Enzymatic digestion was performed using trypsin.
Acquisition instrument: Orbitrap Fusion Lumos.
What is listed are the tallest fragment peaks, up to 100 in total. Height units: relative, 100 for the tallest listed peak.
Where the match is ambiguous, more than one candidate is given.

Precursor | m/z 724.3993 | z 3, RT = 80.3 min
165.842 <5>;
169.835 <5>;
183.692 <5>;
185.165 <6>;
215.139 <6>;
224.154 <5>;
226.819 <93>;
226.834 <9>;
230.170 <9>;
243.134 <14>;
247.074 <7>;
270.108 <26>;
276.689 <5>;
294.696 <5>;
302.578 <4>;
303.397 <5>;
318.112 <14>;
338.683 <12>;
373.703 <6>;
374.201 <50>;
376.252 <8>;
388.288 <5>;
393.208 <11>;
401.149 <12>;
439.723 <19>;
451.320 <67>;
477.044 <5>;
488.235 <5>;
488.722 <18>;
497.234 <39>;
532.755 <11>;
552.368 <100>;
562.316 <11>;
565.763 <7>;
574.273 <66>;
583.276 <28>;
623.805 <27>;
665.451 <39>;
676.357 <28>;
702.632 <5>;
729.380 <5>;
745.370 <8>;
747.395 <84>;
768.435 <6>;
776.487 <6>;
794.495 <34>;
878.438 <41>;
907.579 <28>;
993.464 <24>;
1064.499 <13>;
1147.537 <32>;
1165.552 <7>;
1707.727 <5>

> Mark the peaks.
451.320 y1 | 552.368 y2 | 276.689 y2^2+ | 665.451 y3 | 794.495 y4 | 907.579 y5 | 376.252 b1 | 562.316 b3 | 676.357 b4 | 747.395 b5 | 878.438 b6 | 993.464 b7 | 1064.499 b8 | 1165.552 b9 | 776.487 y4-H2O | 729.380 b5-H2O | 1147.537 b9-H2O | 215.139 int. IT | 243.134 int. LE | 247.074 int. MD | 318.112 int. AMD

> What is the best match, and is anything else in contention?
(+304.21)-AGQ(+0.98)NAMDATVLEITK(+304.21) (confidence 0.95)

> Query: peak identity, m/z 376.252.
m/z 376.252, ion b1, the first residue (A), charge 1+.

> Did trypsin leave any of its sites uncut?
The peptide contains none.